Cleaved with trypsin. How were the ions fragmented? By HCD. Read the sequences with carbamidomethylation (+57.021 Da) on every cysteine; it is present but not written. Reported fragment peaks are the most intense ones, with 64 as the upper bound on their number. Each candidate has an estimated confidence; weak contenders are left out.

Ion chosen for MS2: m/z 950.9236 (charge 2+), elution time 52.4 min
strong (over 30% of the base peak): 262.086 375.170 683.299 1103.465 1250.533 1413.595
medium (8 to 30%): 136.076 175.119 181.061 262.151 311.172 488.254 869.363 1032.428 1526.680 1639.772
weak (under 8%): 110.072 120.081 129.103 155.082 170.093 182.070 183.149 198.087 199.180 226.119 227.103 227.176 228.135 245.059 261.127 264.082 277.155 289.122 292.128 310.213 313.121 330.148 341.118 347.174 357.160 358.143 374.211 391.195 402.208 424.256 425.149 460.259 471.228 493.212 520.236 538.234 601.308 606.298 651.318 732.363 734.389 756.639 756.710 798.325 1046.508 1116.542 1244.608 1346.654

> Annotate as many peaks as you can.
  175.119 y1 +R
  262.151 y2 +S
  391.195 y3 +E
  520.236 y4 +E
  683.299 y5 +Y
  798.325 y6 +D
  869.363 y7 +A
  1032.428 y8 +Y
  1103.465 y9 +A
  1250.533 y10 +F
  1413.595 y11 +Y
  1526.680 y12 +L
  1639.772 y13 +L
  262.086 b2 +NM[+15.9949]
  375.170 b3 +L
  488.254 b4 +L
  651.318 b5 +Y
  198.087 b2-CH4SO
  245.059 b2-NH3
  311.172 b3-CH4SO
  357.160 b3-H2O
  358.143 b3-NH3
  424.256 b4-CH4SO
  471.228 b4-NH3
  734.389 b6-CH4SO
  347.174 a3
  460.259 a4
  199.180 int LL-CO
  227.176 int LL
  261.127 int M[+15.9949]L
  277.155 int LY
  374.211 int M[+15.9949]LL
  120.081 imm(F)
  136.076 imm(Y)

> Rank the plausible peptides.
NM[+15.9949]LLYFAYADYEESR
Confidence: 98%

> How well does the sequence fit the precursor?
Calc. m/z 950.9247, error -1.2 ppm.